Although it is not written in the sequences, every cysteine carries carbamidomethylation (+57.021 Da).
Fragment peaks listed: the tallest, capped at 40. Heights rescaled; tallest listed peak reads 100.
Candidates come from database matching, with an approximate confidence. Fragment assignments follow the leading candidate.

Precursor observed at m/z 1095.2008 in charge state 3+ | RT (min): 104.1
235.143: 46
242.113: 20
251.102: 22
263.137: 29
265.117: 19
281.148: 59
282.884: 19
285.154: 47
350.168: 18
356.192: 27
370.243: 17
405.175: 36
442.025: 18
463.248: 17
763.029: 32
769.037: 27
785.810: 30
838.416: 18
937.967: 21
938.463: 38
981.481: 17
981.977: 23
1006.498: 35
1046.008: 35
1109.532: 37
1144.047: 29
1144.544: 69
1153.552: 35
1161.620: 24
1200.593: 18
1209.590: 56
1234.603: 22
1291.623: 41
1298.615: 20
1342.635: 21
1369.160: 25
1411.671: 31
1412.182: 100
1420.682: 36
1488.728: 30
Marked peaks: {"281.148": "y2+", "285.154": "b3+", "1161.620": "b11+", "838.416": "b17++", "937.967": "b19++", "981.481": "b20++", "1109.532": "b22++", "1209.590": "b24++", "1420.682": "b28++", "263.137": "y2-H2O+", "1144.047": "b23-H2O++", "1144.544": "b23-NH3++", "1200.593": "b24-H2O++", "1411.671": "b28-H2O++", "1412.182": "b28-NH3++", "242.113": "internal-PSG", "251.102": "internal-SY", "265.117": "internal-YT", "350.168": "internal-SYV", "356.192": "internal-NGLA", "938.463": "b19++ 13C", "981.977": "b20++ 13C"}
Possible peptides: {"INGLASKGEYKPSGSADQASQQSLYTASYVY": 0.90}
Elemental formula: C144H219N37O51; Monoisotopic mass: 3282.5681 Da; Bonds covered: 9 of 30; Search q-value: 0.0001; Species: Sparus aurata; Precursor neutral mass: 3282.581 Da

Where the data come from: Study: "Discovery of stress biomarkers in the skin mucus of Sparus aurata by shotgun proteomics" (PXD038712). Biological source: Sparus aurata. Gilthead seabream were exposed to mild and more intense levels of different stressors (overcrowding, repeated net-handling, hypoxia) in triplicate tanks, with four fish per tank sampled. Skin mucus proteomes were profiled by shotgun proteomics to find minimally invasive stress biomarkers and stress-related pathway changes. Sample conditions: material: skin mucus; treatment: hypoxia. The proteins underwent trypsin digestion. The spectra were recorded on Q Exactive.